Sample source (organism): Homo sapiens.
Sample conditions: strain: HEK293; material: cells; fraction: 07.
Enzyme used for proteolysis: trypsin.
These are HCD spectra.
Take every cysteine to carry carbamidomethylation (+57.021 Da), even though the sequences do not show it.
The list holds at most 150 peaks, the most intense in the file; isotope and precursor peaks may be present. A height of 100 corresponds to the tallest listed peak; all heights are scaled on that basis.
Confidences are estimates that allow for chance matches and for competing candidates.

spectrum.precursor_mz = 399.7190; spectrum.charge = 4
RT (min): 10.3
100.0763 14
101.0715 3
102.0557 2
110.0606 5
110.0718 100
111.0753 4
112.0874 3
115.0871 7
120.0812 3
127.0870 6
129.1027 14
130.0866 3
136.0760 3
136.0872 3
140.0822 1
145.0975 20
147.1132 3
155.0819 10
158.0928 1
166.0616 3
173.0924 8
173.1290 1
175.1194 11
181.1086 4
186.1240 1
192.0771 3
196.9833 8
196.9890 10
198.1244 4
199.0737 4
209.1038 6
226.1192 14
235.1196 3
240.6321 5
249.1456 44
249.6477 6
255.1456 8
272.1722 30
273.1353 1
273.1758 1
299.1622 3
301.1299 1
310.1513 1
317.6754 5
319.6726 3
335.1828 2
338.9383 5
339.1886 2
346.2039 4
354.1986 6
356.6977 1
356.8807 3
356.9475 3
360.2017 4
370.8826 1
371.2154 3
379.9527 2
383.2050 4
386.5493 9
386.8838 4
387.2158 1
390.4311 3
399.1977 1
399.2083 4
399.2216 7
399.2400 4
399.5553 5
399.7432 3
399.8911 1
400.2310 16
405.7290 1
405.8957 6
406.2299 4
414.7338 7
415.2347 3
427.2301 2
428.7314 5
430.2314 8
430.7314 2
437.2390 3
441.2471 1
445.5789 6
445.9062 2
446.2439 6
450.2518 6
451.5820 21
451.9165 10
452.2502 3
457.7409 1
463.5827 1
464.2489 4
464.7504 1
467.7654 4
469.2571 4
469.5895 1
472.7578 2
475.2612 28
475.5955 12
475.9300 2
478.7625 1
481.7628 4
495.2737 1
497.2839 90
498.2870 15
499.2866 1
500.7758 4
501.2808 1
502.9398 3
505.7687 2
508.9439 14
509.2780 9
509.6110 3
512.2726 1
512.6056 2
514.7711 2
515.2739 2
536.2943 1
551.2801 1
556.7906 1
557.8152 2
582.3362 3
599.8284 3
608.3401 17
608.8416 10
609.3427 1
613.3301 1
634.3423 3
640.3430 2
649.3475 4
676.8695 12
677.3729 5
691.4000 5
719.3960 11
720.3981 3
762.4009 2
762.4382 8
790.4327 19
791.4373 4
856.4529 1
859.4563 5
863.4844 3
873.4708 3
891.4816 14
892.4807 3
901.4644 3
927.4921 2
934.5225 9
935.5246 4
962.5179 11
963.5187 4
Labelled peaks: immonium H at 110.0718 | y4 at 497.2839 | y4++ at 249.1456 | y2 at 272.1722 | y13+++ at 475.2612 | y12+++ at 451.5820 | a2 at 145.0975 | y11++ at 608.3401 | y4 isotope at 498.2870 | b3-H2O at 226.1192 | b9 at 891.4816 | y14+++ at 508.9439 | y12++ at 676.8695 | y13+++ isotope at 475.5955 | b10 at 962.5179 | y1 at 175.1194 | b7-H2O at 719.3960 | y12+++ isotope at 451.9165 | y11++ isotope at 608.8416 | b2-H2O at 155.0819 | y14+++ isotope at 509.2780 | a10 at 934.5225 | y2-NH3 at 255.1456 | b2 at 173.0924 | y8++ at 430.2314 | y4++ isotope at 249.6477 | internal AH at 209.1038 | b9++ at 446.2439 | y11+++ at 405.8957 | y12++ isotope at 677.3729 | y12++++ at 338.9383 | y8 at 859.4563 | y4-NH3++ at 240.6321 | y5++ at 317.6754 | b7-H2O++ at 360.2017 | internal AH-CO at 181.1086 | y3-NH3 at 383.2050 | b10++ at 481.7628 | y11+++ isotope at 406.2299 | immonium H isotope at 111.0753 | a10 isotope at 935.5246 | b10 isotope at 963.5187 | b9 isotope at 892.4807 | y12+++ 2nd isotope at 452.2502 | immonium R-NH3 at 112.0874 | b9-H2O++ at 437.2390 | b6++ at 319.6726 | a9 at 863.4844 | b7-H2O isotope at 720.3981 | internal HP at 235.1196 | y5 at 634.3423 | b9-H2O at 873.4708 | y11-NH3++ at 599.8284 | immonium Q at 101.0715 | y14+++ 2nd isotope at 509.6110 | b10-H2O++ at 472.7578 | y13+++ 2nd isotope at 475.9300 | y10++ at 557.8152 | y8++ isotope at 430.7314 | y7 at 762.4009 | y12++++ isotope at 339.1886 | y2 isotope at 273.1758 | y1-NH3 at 158.0928 | internal TAH at 310.1513 | y13++++ at 356.6977 | y11++ 2nd isotope at 609.3427 | y4 2nd isotope at 499.2866
Rank 1: ATAHTRVPGAHPQPR
P(correct): 0.99
Runners-up: none in contention
Chemical formula: C68H110N26O19
Calculated monoisotopic mass: 1594.8441 Da
Share of listed intensity explained: 68%
Source protein: Pericentrin (PCNT, O95613)
Residues whose order the peaks leave open: P12-Q13